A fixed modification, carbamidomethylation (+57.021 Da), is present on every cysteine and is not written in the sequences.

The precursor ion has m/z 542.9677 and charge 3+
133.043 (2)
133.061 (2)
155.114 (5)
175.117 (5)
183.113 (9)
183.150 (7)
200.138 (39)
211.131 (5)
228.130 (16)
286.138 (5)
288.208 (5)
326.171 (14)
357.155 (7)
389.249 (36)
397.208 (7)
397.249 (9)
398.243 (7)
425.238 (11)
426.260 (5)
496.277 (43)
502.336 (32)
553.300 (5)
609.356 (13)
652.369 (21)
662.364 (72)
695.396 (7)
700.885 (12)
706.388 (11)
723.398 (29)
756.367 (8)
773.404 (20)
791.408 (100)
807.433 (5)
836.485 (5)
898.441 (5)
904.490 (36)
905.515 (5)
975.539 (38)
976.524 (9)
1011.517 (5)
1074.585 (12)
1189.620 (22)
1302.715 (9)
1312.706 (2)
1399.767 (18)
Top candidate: NLPLDVAIECLTLR 0.99
Modifications: only the fixed ones; Bond coverage: 12 of 13; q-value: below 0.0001; From protein: Tektin (TEKT2, F1SV60); Protein positions: 107-120; Protein's organism: Sus scrofa; Precursor neutral mass: 1625.881 Da; Residues the ladder does not order: N1-L2
Annotated peaks: 133.043 [immonium C(cam)], 175.117 [y1], 200.138 [a2], 228.130 [b2], 286.138 [internal DVA], 288.208 [y2], 326.171 [internal PLD], 389.249 [y3], 425.238 [internal PLDV], 496.277 [internal PLDVA], 502.336 [y4], 553.300 [b5], 609.356 [internal PLDVAI], 652.369 [b6], 662.364 [y5], 706.388 [b7-NH3], 723.398 [b7], 773.404 [y6-H2O], 791.408 [y6], 836.485 [b8], 904.490 [y7], 975.539 [y8], 1074.585 [y9], 1189.620 [y10], 1302.715 [y11], 1399.767 [y12]

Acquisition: Material from Sus scrofa domesticus was analysed. Sample details: material: spermatozoa. The protease here was trypsin. Mass spectrometer: TripleTOF 5600.